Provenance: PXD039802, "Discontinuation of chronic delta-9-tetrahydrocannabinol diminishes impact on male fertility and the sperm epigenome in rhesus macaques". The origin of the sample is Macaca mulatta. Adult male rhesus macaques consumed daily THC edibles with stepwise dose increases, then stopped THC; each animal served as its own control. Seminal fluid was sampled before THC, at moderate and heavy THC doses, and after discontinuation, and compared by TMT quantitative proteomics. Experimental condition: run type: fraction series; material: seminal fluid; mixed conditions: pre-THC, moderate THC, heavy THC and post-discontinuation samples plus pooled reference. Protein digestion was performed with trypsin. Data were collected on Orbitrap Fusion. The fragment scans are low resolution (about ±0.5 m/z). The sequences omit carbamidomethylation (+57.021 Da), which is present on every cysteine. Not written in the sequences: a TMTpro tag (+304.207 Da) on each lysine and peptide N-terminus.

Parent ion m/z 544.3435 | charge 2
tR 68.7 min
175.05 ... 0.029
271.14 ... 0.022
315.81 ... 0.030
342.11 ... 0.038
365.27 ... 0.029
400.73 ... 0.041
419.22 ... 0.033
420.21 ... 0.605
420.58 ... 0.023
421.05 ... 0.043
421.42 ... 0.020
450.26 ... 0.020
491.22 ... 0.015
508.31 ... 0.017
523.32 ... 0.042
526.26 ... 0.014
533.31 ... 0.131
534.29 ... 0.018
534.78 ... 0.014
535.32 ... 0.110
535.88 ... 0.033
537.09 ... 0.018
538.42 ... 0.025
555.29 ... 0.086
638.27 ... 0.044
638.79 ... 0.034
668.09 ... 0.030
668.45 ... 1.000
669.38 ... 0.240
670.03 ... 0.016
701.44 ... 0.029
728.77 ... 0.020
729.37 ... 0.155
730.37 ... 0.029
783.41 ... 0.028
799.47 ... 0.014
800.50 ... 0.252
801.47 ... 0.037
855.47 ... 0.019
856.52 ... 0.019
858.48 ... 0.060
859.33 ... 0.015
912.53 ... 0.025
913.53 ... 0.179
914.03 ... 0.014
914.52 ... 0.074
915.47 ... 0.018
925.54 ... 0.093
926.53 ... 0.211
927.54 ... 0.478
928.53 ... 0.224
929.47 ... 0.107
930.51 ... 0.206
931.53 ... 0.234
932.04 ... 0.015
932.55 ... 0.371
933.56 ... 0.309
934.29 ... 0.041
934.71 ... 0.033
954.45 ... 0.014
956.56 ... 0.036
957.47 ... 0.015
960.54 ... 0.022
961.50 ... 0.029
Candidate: DLPVALR
Probability: 99%
PTMs: only the fixed ones
Monoisotopic mass: 1086.6722 Da
Error: +0.2 ppm
Order not fixed by the main ion series: P3-V4
Fragment annotation:
175.05  y1
555.29  y5
668.45  y6
420.21  b1
533.31  b2
729.37  b4
800.50  b5
913.53  b6
271.14  y2-NH3
342.11  y3-NH3
701.44  a4
535.32  p-H2O 2+
534.29  b2 iso1
669.38  y6 iso1
730.37  b4 iso1
801.47  b5 iso1